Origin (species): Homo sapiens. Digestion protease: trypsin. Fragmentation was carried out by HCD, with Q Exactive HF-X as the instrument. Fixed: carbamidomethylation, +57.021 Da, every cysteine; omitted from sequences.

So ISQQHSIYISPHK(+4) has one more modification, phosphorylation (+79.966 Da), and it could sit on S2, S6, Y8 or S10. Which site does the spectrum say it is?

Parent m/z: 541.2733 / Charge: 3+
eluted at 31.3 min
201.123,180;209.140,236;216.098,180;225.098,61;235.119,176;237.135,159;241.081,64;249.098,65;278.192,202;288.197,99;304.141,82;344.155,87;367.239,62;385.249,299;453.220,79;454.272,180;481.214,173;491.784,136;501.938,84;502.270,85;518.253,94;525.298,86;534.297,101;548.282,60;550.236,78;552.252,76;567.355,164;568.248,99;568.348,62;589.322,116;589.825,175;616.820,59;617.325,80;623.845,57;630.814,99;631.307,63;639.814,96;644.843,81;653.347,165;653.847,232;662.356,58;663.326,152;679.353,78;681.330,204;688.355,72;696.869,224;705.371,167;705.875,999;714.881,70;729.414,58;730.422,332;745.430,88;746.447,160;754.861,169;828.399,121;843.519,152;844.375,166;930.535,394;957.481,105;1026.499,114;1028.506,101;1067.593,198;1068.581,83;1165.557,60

So it is S10: ISQQHSIYIS(ph)PHK(+4). Take y4 at 552.252 and b8 at 957.481: this evidence fits S10 and not Y8. The evidence from b6 at 681.330, y6 at 828.399 and b8 at 957.481 fits S10 and not S6. The site that agrees with b2 at 201.123, b6 at 681.330 and y6 at 828.399 is S10 and not S2.

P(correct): 99%
Annotation:
288.197: y2
385.249: y3
552.252: y4
828.399: y6
1028.506: y8
1165.557: y9
754.861: y12²⁺
201.123: b2
681.330: b6
957.481: b8
367.239: y3-H2O
454.272: y4-H3PO4
567.355: y5-H3PO4
730.422: y6-H3PO4
930.535: y8-H3PO4
1067.593: y9-H3PO4
534.297: y9-H3PO4²⁺
662.356: y11-H3PO4²⁺
705.875: y12-H3PO4²⁺
663.326: b6-H2O
216.098: int SQ
225.098: int HS
235.119: int PH
344.155: int SQQ
481.214: int SQQH